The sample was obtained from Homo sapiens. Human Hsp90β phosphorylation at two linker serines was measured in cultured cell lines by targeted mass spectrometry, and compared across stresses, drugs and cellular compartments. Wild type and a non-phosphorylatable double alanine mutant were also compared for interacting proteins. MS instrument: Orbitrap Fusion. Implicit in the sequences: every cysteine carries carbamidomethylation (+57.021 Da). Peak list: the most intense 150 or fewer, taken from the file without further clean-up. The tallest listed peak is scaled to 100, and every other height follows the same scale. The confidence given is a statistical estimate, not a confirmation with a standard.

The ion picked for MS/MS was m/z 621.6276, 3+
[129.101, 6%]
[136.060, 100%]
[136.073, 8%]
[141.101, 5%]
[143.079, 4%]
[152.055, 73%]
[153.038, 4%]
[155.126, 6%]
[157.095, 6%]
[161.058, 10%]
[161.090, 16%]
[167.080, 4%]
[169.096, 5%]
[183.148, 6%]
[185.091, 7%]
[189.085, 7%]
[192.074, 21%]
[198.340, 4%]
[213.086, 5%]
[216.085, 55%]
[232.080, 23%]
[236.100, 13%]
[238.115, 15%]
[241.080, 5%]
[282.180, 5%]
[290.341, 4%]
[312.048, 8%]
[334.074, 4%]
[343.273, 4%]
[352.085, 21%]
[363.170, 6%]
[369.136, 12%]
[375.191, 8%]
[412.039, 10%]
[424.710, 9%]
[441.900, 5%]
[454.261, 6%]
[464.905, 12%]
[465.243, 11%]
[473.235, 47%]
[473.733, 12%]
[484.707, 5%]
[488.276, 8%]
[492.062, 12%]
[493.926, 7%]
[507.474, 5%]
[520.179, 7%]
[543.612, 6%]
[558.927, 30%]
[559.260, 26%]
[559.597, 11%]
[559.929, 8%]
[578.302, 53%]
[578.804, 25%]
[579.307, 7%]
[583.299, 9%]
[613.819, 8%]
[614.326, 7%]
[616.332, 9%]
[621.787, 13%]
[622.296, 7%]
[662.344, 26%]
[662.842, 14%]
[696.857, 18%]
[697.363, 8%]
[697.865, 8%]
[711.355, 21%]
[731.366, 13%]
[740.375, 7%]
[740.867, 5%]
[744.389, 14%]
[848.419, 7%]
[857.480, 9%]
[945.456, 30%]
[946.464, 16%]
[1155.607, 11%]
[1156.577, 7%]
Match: TSPSS[+79.9663]PAPLPHQEATPR[+10.0083] - highly likely
Mods: phosphorylation on S5 and a heavy SILAC label on R17; Intensity explained: 46%; Bond coverage: 10 of 16; Protein: Anion exchange protein 2 (SLC4A2, P04920); Location: 169-185; Organism: Homo sapiens; Neutral mass: 1861.861 Da
Annotated peaks:
a2	161.09
b2	189.09
y2	282.18
internal PSS[+79.9663]-H2O	334.07
internal PSS[+79.9663]	352.09
internal PHQ	363.17
y7^2	424.71
y4	454.26
y8^2	473.24
y8^2 M+1	473.73
internal PSS[+79.9663]PA	520.18
y15^3	558.93
y15^3 M+1	559.26
y15^3 M+2	559.60
y15^3 M+3	559.93
y10^2	578.30
y10^2 M+1	578.80
y10^2 M+2	579.31
y5	583.30
y11^2	613.82
y11^2 M+1	614.33
y12^2	662.34
y12^2 M+1	662.84
y13-H3PO4^2	696.86
y13-H3PO4^2 M+1	697.36
y13-H3PO4^2 M+2	697.87
y6	711.36
y14-H3PO4^2	740.38
y14-H3PO4^2 M+1	740.87
y7	848.42
y8	945.46
y8 M+1	946.46
y10	1155.61